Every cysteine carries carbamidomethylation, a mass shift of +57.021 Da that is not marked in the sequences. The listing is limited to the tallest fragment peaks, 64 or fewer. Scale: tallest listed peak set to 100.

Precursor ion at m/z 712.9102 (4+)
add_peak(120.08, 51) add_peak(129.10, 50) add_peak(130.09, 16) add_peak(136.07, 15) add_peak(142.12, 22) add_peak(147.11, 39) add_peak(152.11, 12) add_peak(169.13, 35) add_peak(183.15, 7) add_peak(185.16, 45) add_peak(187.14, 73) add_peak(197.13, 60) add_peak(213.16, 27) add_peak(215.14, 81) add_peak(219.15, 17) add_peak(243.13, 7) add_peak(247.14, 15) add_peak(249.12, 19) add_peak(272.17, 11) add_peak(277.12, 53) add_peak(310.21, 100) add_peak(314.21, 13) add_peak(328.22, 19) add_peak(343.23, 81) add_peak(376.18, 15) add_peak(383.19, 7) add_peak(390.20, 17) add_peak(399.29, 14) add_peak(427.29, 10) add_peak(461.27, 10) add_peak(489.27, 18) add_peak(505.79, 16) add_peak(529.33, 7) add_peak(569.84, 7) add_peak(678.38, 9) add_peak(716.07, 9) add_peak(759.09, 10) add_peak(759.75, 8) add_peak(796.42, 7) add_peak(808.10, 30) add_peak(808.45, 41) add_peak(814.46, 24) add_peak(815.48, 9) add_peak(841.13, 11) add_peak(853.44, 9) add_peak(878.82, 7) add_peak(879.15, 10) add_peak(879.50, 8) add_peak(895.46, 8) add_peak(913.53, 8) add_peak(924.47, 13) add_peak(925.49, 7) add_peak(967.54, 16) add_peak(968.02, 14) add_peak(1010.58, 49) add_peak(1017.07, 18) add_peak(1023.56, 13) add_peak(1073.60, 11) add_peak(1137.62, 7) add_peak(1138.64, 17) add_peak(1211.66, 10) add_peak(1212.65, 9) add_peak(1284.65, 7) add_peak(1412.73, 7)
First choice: LTLVFEIVADRPIAGDKPVGEVSVPVK, very high
Mods: none; Formula: C131H218N32O38; Explained intensity: 79%; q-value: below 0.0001; Measured neutral mass: 2847.612 Da; Order not shown by the fragments: L1-T2, A9-D16, G20-V22, S23-V24, P25-V26
Peak assignments: Imm-F = 120.08; y_1-H2O+ = 129.10; y_1-NH3+ = 130.09; y_1+ = 147.11; int. LV-CO = 185.16; a_2+ = 187.14; b_2-H2O+ = 197.13; int. LV = 213.16; b_2+ = 215.14; int. VF-CO = 219.15; int. EI = 243.13; int. VF = 247.14; int. FE-CO = 249.12; int. FE = 277.12; b_3-H2O+ = 310.21; int. TLV = 314.21; b_3+ = 328.22; y_3+ = 343.23; int. VFE = 376.18; int. PVGE = 383.19; int. FEI = 390.20; a_4+ = 399.29; b_4+ = 427.29; int. TLVF = 461.27; int. LVFE = 489.27; y_10++ = 505.79; y_5+ = 529.33; y_11++ = 569.84; y_20+++ = 678.38; y_21+++ = 716.07; y_22+++ = 759.09; y_23+++ = 808.10; y_8+ = 814.46; y_24+++ = 841.13; y_25+++ = 878.82; y_9+ = 913.53; y_19++ = 967.54; y_10+ = 1010.58; y_20++ = 1017.07; y_21++ = 1073.60; y_23++ = 1211.66

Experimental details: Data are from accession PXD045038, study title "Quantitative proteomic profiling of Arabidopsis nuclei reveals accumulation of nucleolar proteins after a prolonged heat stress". Sample: Arabidopsis thaliana. Percoll-gradient nuclei isolation from seedlings; nuclear proteins stacked in SDS-PAGE gel, in-gel trypsin digestion; nanoAcquity nanoLC coupled to Q Exactive Plus, data-dependent acquisition, label-free XIC quantification (Proline). Experimental condition: strain: Col-0; material: seedling nuclei; time: 15-day-old seedlings; medium: MS medium with 1% sucrose; extract: nuclear protein extract. Digested with trypsin. Analysis was carried out on Q Exactive Plus.